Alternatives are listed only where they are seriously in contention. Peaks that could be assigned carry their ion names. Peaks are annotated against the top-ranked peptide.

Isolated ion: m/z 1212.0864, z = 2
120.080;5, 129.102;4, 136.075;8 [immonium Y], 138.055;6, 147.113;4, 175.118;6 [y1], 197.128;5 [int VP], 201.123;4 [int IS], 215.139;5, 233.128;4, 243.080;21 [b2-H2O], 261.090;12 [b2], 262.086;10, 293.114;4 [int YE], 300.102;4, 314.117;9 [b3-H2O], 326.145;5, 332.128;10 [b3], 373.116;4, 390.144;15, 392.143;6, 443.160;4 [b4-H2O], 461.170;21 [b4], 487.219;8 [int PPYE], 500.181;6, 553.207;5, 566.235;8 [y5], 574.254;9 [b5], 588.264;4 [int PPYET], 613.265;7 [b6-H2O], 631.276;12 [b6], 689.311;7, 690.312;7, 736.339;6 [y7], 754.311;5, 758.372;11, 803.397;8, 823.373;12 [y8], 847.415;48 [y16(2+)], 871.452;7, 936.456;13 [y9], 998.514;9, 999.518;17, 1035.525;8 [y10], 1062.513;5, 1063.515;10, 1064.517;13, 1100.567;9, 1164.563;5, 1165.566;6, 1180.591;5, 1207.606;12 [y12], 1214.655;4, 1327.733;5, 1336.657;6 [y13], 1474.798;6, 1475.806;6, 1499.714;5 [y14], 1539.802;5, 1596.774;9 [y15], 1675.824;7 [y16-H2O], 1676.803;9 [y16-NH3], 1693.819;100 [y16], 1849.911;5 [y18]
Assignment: [Acetyl]-AM[Oxidation]AELGVPPYETAVISGIGC[Carbamidomethyl]SSR 75%
Precursor neutral mass: 2422.158 Da

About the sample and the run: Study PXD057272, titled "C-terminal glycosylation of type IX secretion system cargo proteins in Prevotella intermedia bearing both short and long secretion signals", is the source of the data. The origin of the sample is Prevotella intermedia ATCC 25611 = DSM 20706. Anaerobic culture 24 h; membrane, vesicle and culture fluid fractions; partial TFMS deglycosylation; SDS-PAGE into 12 gel segments, in-gel trypsin digestion; nanoLC-MS/MS on Orbitrap Fusion Lumos with FAIMS (-25/-45 V), HCD and targeted CID. Conditions of this sample: strain: ATCC 25611; medium: brain-heart infusion and tryptic soy broth with hemin, vitamin K and cysteine; time: 24 h growth. Cleavage enzyme: trypsin. What were the spectra measured on? Orbitrap Fusion Lumos.